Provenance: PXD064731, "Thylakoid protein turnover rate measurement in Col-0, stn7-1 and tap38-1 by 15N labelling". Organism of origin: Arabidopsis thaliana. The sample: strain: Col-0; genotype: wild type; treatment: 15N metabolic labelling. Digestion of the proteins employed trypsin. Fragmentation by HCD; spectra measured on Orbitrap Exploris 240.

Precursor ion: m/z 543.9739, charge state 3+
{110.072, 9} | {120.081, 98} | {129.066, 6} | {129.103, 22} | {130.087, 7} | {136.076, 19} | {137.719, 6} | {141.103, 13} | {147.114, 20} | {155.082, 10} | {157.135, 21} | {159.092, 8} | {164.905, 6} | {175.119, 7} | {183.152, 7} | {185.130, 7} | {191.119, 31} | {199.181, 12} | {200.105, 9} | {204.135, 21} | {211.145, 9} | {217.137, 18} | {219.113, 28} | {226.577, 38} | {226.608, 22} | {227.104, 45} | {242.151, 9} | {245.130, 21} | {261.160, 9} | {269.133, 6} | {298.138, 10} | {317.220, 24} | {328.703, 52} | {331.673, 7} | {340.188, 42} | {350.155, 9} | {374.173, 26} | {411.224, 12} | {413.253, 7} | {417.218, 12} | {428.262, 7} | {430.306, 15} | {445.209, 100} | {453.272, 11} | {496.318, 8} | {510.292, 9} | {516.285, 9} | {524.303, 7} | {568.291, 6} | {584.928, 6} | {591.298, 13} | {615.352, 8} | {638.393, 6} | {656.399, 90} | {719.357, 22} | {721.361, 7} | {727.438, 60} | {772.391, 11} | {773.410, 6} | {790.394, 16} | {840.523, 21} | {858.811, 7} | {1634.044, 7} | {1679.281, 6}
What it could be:
1) FAMLGAAGAIAPEILGK - 0.99
Mods: none; Chemical formula: C75H124N18O20S; Error: +2.4 ppm; Bond coverage: 11 of 16; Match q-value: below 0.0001
Annotation: imm(F) 120.081, int GA 129.066, y1-18 129.103, y1-17 130.087, y1 147.114, int AI-28 157.135, int AI 185.130, a2 191.119, int GAA 200.105, y2 204.135, b2 219.113, int PE 227.104, int LGA 242.151, int APE 298.138, y3 317.220, y6^2 328.703, int PEI 340.188, b3 350.155, int IAPE 411.224, y4 430.306, int PEIL 453.272, int PEILG 510.292, b6 591.298, y6-18 638.393, y6 656.399, b8 719.357, y7 727.438, b9-18 772.391, b9 790.394, y8 840.523